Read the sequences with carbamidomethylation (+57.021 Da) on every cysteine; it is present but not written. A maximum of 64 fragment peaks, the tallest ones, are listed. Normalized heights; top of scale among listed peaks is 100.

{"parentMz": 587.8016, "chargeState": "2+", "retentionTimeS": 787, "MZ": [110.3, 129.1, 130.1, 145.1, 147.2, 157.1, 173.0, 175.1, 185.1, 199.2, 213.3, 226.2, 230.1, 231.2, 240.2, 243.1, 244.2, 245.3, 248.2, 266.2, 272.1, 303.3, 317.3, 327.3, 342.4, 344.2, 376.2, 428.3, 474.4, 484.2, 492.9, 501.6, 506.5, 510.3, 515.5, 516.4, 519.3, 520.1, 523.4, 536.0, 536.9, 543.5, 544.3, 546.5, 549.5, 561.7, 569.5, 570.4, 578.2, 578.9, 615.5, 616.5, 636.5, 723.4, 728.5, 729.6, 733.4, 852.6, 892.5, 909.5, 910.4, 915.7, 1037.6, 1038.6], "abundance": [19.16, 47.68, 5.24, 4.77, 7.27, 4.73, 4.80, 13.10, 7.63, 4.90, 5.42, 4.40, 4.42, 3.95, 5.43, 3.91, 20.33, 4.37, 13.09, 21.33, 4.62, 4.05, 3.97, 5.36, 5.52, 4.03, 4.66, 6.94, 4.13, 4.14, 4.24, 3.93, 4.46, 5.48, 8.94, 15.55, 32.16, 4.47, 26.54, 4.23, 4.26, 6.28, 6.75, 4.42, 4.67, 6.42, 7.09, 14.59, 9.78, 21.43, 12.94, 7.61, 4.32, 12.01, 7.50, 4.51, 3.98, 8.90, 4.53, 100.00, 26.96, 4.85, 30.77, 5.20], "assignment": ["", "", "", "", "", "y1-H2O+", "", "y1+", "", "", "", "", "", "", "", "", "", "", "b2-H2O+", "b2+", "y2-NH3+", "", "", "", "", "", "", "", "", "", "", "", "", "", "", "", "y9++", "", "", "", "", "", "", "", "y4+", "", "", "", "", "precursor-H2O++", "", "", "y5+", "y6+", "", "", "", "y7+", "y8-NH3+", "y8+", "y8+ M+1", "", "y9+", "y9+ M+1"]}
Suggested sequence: HKGESSLFNR (very strong, 99%)
Mods: none
Matched intensity: 45%
Cleavages seen: 7 of 9
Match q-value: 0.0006
From protein: DNA-directed RNA polymerase subunit beta (rpoB, P57146)
Position in protein: 638-647
Precursor neutral mass: 1173.589 Da

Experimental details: Derived from Buchnera aphidicola str. APS (Acyrthosiphon pisum). Tests a procedure to isolate flagellum basal body complexes from the membrane of the aphid endosymbiont Buchnera aphidicola. Samples were taken at five successive purification steps (lysate, pH 10, first spin, third spin, final pellet) and analysed by proteomics to follow the enrichment of flagellum-related proteins. Sample details: strain: APS (symbiont of Acyrthosiphon pisum); material: Buchnera cells isolated from pea aphids; host: Acyrthosiphon pisum line LSR1, 4th instar. Digestion enzyme: trypsin. Acquisition was done on Orbitrap Fusion. Fragment masses are of low resolution, good to about 0.5 m/z.